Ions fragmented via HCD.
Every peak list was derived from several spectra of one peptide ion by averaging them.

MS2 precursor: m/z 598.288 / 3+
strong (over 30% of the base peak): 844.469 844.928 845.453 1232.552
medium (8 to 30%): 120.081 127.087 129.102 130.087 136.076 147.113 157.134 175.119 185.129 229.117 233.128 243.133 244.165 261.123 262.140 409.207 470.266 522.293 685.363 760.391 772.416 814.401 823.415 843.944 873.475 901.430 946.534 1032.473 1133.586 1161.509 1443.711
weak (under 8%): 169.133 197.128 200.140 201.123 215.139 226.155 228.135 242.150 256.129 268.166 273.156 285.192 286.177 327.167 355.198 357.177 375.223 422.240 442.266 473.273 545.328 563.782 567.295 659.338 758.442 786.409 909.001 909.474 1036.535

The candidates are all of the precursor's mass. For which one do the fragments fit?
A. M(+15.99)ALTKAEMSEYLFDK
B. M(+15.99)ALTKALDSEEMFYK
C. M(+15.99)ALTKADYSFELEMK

The answer is M(+15.99)ALTKAEMSEYLFDK, option A. Match counts for b and y ions: 11 for A, 5 for B and 4 for C.

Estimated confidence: near certain, 98%
Marked peaks: [(120.08, "immonium F"), (129.10, "y1-H2O"), (130.09, "y1-NH3"), (136.08, "immonium Y"), (147.11, "y1"), (262.14, "y2"), (268.17, "b3-CH4SO"), (286.18, "ALT internal"), (409.21, "y3"), (522.29, "y4"), (685.36, "y5"), (814.40, "y6"), (823.42, "y14^2"), (901.43, "y7"), (1032.47, "y8"), (1161.51, "y9"), (1232.55, "y10")]